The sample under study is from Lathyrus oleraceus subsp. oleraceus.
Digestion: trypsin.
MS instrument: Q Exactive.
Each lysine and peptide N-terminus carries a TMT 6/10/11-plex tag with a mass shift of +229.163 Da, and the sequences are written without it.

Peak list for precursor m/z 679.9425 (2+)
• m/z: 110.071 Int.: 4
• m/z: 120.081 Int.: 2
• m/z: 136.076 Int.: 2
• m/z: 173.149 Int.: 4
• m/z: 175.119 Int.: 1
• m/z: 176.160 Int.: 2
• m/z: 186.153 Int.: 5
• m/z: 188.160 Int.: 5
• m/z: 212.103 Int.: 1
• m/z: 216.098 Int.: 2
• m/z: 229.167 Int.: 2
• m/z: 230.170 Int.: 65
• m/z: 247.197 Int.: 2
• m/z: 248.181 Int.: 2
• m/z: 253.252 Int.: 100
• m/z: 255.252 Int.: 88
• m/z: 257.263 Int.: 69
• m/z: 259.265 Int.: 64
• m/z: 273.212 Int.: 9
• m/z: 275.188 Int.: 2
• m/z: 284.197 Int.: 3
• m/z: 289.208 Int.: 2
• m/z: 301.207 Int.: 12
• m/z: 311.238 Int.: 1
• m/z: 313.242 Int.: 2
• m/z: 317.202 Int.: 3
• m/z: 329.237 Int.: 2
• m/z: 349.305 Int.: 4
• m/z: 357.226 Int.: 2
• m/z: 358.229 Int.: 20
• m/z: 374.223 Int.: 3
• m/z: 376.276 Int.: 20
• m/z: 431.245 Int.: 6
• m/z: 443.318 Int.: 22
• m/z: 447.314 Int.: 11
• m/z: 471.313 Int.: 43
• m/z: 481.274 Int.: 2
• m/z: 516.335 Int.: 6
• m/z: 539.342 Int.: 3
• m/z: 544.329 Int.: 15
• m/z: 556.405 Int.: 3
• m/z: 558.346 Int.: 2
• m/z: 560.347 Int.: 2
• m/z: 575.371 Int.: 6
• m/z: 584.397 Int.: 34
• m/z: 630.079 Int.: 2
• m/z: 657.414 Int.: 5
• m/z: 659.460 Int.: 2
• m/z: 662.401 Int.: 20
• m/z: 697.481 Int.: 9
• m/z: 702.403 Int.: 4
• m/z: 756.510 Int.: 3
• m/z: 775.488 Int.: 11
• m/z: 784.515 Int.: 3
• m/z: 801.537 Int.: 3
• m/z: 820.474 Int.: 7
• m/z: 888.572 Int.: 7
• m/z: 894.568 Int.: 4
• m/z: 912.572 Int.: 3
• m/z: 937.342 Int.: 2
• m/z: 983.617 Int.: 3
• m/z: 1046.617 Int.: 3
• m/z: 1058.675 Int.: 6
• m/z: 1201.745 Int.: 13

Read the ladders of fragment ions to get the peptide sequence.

Precursor m/z = 679.9425, charge = 2+, neutral mass = 1357.870 Da.

y series from the C-terminal end, starting value H2O + H+ (19.018):
y1 376.276: +357.258 = K(+229.16)
y2 447.314: +71.038 = A
y3 575.371: +128.057 = Q
y4 662.401: +87.030 = S
y5 775.488: +113.087 = L/I
y6 888.572: +113.084 = L/I
y8 1058.675: +170.103 = possibly A + V, or G + L/I (order not shown)
MH+ minus the last y ion: 300.20 = A with the terminal +229.16

The b ions, taken from the N-terminus, build up from a proton (1.007):
b1 301.207: +300.200 = A with the terminal +229.16
b2 358.229: +57.022 = G
b3 471.313: +113.084 = L/I
b4 584.397: +113.084 = L/I
b5 697.481: +113.084 = L/I
b6 784.515: +87.034 = S
b7 912.572: +128.057 = Q
b8 983.617: +71.045 = A
Mass difference, last b ion to MH+ minus H2O: 357.25 = K(+229.16)

Matched peptide: AGIIISQAK. Calculated mass: 1357.870 Da. Caveat: nothing in these steps tells L from I.

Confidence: almost certain
What each peak is: 230.170 is intact tag; 273.212 is a1; 284.197 is int. GII; 301.207 is b1; 358.229 is b2; 376.276 is y1; 443.318 is a3; 447.314 is y2; 471.313 is b3; 556.405 is a4; 558.346 is y3-NH3; 575.371 is y3; 584.397 is b4; 662.401 is y4; 697.481 is b5; 775.488 is y5; 784.515 is b6; 888.572 is y6; 894.568 is b7-H2O; 912.572 is b7; 983.617 is b8; 1058.675 is y8
Probable second peptide in the scan: SGGLIYYK, charge 2, m/z 679.91; its peaks: 374.223 is b2; 431.245 is b3; 539.342 is y2; 544.329 is b4; 657.414 is b5; 702.403 is y3; 820.474 is b6